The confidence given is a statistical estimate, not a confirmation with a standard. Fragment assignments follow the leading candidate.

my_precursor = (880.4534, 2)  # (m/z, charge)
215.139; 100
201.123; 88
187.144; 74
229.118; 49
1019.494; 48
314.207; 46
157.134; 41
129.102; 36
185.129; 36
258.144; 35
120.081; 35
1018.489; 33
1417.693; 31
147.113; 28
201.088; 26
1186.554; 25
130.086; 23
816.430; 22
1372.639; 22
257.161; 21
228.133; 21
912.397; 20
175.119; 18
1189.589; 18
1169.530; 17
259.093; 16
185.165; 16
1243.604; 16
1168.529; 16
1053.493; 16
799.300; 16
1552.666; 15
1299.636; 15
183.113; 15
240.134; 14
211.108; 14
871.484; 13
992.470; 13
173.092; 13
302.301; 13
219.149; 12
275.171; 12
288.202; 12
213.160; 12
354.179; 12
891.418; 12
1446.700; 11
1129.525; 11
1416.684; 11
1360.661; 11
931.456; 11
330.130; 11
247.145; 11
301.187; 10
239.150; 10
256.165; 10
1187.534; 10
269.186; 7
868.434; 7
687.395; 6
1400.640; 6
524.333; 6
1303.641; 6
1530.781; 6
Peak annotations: immonium F at 120.081, y1-H2O at 129.102, y1-NH3 at 130.086, y1 at 147.113, a2 at 187.144, b2 at 215.139, y2-H2O at 257.161, y2-NH3 at 258.144, y2 at 275.171, b3 at 314.207, y7 at 891.418, y8 at 992.470, y9 at 1129.525, y10-H2O at 1168.529, y10-NH3 at 1169.530, y10 at 1186.554, b11 at 1243.604, y11 at 1299.636, b12 at 1372.639, y12 at 1446.700
Proposed sequence: TLVFLGHTNMEQ(deam)IQK - 0.80; else TLVFLGHTN(deam)MEQIQK - 0.15
The fragments leave the site open.
Observed mass: 1758.892 Da

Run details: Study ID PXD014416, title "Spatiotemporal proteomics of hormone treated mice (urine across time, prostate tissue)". In terms of species, the sample is from Mus musculus. The sample: material: prostate; treatment: untreated; time: 8 weeks. Proteolysis: trypsin. Measured on Q Exactive (HCD).